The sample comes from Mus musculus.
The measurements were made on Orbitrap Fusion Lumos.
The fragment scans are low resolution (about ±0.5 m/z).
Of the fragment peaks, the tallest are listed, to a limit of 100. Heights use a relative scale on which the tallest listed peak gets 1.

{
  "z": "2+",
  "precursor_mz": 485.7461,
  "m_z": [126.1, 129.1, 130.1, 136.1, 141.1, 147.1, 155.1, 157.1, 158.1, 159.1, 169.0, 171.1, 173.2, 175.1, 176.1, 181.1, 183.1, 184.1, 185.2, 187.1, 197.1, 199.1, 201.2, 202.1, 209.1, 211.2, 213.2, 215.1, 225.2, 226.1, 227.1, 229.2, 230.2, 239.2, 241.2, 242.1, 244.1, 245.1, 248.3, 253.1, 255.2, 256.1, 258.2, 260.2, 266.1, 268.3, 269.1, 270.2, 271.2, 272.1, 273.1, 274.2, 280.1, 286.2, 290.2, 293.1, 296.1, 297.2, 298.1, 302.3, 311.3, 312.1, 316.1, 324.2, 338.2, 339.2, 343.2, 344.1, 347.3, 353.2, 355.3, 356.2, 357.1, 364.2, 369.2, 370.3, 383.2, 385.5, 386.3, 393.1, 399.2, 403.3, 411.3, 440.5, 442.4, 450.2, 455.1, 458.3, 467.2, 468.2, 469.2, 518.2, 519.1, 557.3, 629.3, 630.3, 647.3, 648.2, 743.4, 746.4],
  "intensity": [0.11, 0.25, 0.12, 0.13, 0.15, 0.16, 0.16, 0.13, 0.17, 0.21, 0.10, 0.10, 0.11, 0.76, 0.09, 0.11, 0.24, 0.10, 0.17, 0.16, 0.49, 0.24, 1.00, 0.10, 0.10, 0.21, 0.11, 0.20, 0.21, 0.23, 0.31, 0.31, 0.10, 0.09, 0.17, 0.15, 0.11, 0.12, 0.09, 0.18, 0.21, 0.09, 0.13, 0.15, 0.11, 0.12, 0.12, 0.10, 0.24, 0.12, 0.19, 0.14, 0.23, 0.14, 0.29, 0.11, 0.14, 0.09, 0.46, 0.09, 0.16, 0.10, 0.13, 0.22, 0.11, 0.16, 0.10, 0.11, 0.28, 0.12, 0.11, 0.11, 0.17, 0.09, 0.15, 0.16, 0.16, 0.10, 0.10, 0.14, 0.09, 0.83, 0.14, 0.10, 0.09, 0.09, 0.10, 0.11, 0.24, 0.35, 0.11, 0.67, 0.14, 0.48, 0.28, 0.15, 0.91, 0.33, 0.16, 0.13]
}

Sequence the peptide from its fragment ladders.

The precursor sits at m/z 485.7461 with charge 2+, so the neutral mass is 969.478 Da.

y series from the C-terminal end, starting value H2O + H+ (19.018):
y1 175.1: +156.1 = R
y2 290.2: +115.1 = D
y3 403.3: +113.1 = L/I
y4 518.2: +114.9 = D
y5 647.3: +129.1 = E
y6 746.4: +99.1 = V
Delta (MH+ - last y): 224.1 = a mass that would fit H + S

The b ions, taken from the N-terminus, build up from a proton (1.007):
b2 225.2: +224.2 = a mass that would fit H + S
b3 324.2: +99.0 = V

Reading, N- to C-terminus: [224.2 Da]VEDLDR (unresolved stretches are given as masses). Any L could be I.

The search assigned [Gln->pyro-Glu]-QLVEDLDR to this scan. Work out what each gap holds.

224.2 = [Gln->pyro-Glu]-QL (calculated 224.116)
Peptide mass: 969.477 Da (calculated).

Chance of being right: 99%
Annotated peaks: 647.3: y5+ | 403.3: y3+ | 175.1: y1+ | 518.2: y4+ | 197.1: a2+ | 648.2: y5+ M+1 | 290.2: y2+ | 324.2: b3+ | 225.2: b2+ | 273.1: y2-NH3+ | 158.1: y1-NH3+ | 296.1: a3+ | 519.1: y4+ M+1 | 157.1: y1-H2O+ | 746.4: y6+